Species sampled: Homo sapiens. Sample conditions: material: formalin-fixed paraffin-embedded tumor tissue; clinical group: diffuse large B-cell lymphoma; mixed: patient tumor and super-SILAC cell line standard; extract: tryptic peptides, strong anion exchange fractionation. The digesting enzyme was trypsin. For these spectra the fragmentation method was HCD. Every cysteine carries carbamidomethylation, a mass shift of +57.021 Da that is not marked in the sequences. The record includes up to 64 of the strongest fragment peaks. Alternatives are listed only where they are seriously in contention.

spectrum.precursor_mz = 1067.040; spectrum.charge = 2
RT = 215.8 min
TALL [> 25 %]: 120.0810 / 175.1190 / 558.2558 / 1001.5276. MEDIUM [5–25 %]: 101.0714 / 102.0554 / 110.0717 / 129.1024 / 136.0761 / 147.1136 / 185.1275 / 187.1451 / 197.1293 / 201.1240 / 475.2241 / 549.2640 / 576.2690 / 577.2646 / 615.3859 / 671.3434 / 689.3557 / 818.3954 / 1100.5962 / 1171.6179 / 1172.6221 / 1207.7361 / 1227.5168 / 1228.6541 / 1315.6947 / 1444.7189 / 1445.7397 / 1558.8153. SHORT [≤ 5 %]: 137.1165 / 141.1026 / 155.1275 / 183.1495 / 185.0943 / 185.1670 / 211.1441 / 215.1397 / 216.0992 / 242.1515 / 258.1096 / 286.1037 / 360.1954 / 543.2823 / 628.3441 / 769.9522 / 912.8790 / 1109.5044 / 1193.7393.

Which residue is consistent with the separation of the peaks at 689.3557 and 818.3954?
The peaks are 129.0397 apart, matching glutamate (E) with residue mass 129.0426.

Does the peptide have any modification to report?
Yes. Reportable: cyclisation to pyroglutamate on the N-terminus.

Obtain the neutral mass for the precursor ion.
The m/z less the proton mass (1.00728), all multiplied by 2, is 2132.065 Da.

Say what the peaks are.
175.1190 -> y(1) +R, 549.2640 -> y(5), 1001.5276 -> y(9), 1100.5962 -> y(10) +V, 1228.6541 -> y(12) +GA, 1315.6947 -> y(13) +S, 1444.7189 -> y(14) +E, 475.2241 -> b(4), 576.2690 -> b(5) +T, 689.3557 -> b(6) +L, 818.3954 -> b(7) +E, 558.2558 -> b(5)-H2O, 671.3434 -> b(6)-H2O, 183.1495 -> internal-PL-CO, 187.1451 -> internal-LT-CO, 197.1293 -> internal-VP, 211.1441 -> internal-PL, 215.1397 -> internal-LT, 216.0992 -> internal-SGA, 101.0714 -> immonium Q, 102.0554 -> immonium E, 136.0761 -> immonium Y

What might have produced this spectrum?
(pyro)-QSYLTLESGAVPLLEDTASR (0.99)

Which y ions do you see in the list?
y1, y5, y9, y10, y12, y13 and y14.

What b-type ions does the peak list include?
b4, b5, b6 and b7.

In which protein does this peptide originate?
Nesprin-2 (SYNE2, Q8WXH0), residues 5231 to 5250.